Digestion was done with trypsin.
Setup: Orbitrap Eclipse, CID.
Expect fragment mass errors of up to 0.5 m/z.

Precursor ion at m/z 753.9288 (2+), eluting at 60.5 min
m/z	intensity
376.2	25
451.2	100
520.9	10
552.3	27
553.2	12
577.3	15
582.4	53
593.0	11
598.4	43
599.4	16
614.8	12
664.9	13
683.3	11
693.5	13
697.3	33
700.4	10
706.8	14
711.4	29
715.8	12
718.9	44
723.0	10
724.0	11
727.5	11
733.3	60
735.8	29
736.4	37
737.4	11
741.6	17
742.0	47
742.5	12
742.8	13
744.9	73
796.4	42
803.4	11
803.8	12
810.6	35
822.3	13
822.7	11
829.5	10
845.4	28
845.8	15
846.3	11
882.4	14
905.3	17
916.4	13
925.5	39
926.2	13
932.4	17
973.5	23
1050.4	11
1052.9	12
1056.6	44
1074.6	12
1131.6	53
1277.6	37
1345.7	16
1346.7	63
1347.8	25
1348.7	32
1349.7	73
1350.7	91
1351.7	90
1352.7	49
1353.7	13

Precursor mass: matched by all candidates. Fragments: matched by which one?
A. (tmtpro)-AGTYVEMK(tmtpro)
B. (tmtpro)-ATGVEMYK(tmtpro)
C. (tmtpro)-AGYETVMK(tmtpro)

A

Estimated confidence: 0.99
Labelled peaks: b1 (376.2) | y1 (451.2) | y2 (582.4) | b4 (697.3) | y3 (711.4) | precursor-H2O++ (744.9) | b5 (796.4) | y4 (810.6) | b6 (925.5) | y5 (973.5) | b7 (1056.6) | y6 (1074.6) | y7 (1131.6)